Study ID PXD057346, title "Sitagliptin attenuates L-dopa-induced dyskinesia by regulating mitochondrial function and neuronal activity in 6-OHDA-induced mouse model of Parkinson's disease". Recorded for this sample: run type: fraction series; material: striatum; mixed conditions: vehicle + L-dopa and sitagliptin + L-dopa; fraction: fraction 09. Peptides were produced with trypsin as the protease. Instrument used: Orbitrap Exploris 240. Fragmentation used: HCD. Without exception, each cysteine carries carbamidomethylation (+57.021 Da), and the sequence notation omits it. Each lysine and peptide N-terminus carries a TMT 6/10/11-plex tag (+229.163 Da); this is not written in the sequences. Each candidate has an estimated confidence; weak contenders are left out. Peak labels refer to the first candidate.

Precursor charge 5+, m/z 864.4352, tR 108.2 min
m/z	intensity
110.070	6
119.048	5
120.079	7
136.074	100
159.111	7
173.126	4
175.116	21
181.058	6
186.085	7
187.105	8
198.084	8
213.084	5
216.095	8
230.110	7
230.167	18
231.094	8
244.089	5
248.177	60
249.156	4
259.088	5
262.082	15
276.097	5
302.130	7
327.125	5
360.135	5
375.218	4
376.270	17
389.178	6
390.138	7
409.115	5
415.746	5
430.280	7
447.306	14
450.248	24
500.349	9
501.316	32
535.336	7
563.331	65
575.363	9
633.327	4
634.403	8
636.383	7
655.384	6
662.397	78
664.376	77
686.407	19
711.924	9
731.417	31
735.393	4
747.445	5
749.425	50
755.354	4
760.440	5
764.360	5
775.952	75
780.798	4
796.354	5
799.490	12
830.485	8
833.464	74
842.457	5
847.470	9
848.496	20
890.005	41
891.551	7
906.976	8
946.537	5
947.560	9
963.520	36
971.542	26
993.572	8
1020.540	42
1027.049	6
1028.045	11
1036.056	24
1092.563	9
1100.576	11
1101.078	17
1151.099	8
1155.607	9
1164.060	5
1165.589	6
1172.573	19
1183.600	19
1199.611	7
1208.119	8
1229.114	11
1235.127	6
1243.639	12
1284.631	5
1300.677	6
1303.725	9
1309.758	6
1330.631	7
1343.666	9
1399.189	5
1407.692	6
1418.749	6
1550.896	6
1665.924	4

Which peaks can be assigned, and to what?
376.270 [y1] | 447.306 [y2] | 575.363 [y3] | 760.440 [y5] | 847.470 [y6] | 946.537 [y7] | 735.393 [y11²⁺] | 842.457 [y13²⁺] | 906.976 [y14²⁺] | 1028.045 [y16²⁺] | 1092.563 [y17²⁺] | 1172.573 [y18²⁺] | 1229.114 [y19²⁺] | 1343.666 [y21²⁺] | 1407.692 [y22²⁺] | 430.280 [b2] | 501.316 [b3] | 664.376 [b4] | 947.560 [b7] | 1164.060 [y18-NH3²⁺] | 1284.631 [y20-NH3²⁺] | 1399.189 [y22-NH3²⁺] | 636.383 [a4] | 360.135 [internal-EET] | 110.070 [immonium H] | 136.074 [immonium Y] | 230.167 [cleaved tag]

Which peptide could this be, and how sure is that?
SLAYILGNQDTVQTQICELEETIRHTEVSGQQAK
Match confidence: probable
Competing matches: none close

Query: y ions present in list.
y1, y2, y3, y5, y6, y7, y11, y13, y14, y16, y17, y18, y19, y21 and y22.

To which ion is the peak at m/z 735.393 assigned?
m/z 735.393 is assigned as y11²⁺, that is, the last 11 residues (RHTEVSGQQAK), charge 2+.

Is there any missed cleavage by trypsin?
It contains 1, located after R24.